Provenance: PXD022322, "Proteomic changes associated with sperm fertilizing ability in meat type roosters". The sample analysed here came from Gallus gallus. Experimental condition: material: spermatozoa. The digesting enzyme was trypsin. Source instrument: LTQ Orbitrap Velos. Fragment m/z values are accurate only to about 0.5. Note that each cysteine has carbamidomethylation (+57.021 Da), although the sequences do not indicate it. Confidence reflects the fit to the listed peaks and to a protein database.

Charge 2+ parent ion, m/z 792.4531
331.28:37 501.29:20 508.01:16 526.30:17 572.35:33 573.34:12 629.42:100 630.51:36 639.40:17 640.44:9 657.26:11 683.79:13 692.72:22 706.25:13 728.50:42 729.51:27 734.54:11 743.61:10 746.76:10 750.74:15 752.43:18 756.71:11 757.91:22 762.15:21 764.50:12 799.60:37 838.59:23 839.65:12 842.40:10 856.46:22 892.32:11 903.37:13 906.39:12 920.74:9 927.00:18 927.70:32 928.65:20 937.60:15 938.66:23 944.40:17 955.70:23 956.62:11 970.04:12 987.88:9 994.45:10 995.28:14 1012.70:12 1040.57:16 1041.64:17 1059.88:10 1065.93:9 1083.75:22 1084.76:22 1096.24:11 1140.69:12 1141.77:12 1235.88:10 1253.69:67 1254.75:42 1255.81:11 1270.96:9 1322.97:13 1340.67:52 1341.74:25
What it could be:
1. SILTELQAVGAGLSPK | high, 99%
Molecular formula: C70H122N18O23
Precursor mass error: -0.9 ppm
Matched intensity: 65%
Bonds covered: 11 of 15
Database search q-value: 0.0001
Protein match: Xaa-Pro aminopeptidase 1 (XPNPEP1, A0A8V0ZD89)
Residues: 270-285
Organism: Gallus gallus
Observed mass: 1582.892 Da
Residues the ladder does not order: S1-I2, L3-E5, P15-K16
Peaks accounted for: 629.42 is y7+, 1253.69 is b13+, 1340.67 is b14+, 728.50 is y8+, 1254.75 is b13+ 13C, 799.60 is y9+, 331.28 is y3+, 630.51 is y7+ 13C, 572.35 is y6+, 927.70 is y10+, 1341.74 is b14+ 13C, 838.59 is b8-H2O+, 955.70 is b9+, 938.66 is b9-NH3+, 1083.75 is b11+, 692.72 is y14++, 856.46 is b8+, 501.29 is y5+, 928.65 is y10+ 13C, 526.30 is b5-H2O+, 639.40 is b6-H2O+, 1040.57 is y11+, 937.60 is b9-H2O+, 1140.69 is b12+, 839.65 is b8-H2O+ 13C, 573.34 is y6+ 13C, 1012.70 is b10+, 956.62 is b9+ 13C, 657.26 is b6+, 1235.88 is b13-H2O+, 640.44 is b6-H2O+ 13C